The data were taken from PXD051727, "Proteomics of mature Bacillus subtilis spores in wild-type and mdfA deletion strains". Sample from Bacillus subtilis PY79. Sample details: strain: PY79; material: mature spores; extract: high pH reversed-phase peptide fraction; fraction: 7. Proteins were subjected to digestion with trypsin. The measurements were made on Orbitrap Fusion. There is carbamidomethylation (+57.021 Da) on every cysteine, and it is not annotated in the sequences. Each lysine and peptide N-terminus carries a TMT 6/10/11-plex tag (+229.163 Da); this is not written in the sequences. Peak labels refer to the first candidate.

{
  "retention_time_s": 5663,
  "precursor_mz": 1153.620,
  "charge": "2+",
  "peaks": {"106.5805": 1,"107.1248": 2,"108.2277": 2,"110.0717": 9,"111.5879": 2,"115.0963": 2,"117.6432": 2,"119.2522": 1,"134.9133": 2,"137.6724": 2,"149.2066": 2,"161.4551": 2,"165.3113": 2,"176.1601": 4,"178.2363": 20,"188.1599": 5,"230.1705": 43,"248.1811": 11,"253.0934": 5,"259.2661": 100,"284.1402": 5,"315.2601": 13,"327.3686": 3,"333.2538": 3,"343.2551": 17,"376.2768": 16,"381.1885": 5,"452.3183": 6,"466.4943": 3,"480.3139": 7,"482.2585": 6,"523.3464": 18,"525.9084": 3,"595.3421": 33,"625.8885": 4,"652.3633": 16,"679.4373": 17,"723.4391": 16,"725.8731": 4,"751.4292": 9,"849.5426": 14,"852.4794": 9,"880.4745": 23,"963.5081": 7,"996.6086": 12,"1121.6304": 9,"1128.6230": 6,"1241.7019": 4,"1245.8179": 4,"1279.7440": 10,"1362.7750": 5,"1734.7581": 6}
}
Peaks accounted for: y1 +K at 376.2768 | y2 +F at 523.3464 | y4 +GV at 679.4373 | y6 +GL at 849.5426 | y7 +F at 996.6086 | y9 +PW at 1279.7440 | b1 +L at 343.2551 | b2 +H at 480.3139 | b3 +N(+0.98) at 595.3421 | b4 +G at 652.3633 | b5 +V at 751.4292 | b6 +E at 880.4745 | y10-CH4SO at 1362.7750 | b7-CH4SO at 963.5081 | a1 at 315.2601 | a2 at 452.3183 | a5 at 723.4391 | a6 at 852.4794 | p-CH4SO^2 at 1121.6304 | int HN(+0.98) at 253.0934 | int PW at 284.1402 | imm(H) at 110.0717 | whole tag at 230.1705
Sequences that fit: {"LHN(+0.98)GVEM(+15.99)PWFGLGVFK": "99%"}
Modifications: deamidation on N3 and oxidation on M7 | Chemical formula: C104[13C]8H166N22[15N]2O26S | Intensity explained: 60% | From protein: Glyoxal reductase (yvgN, O32210) | Protein's organism: Bacillus subtilis | Neutral mass: 2305.225 Da | Residues the ladder does not order: P8-W9, G11-L12, G13-V14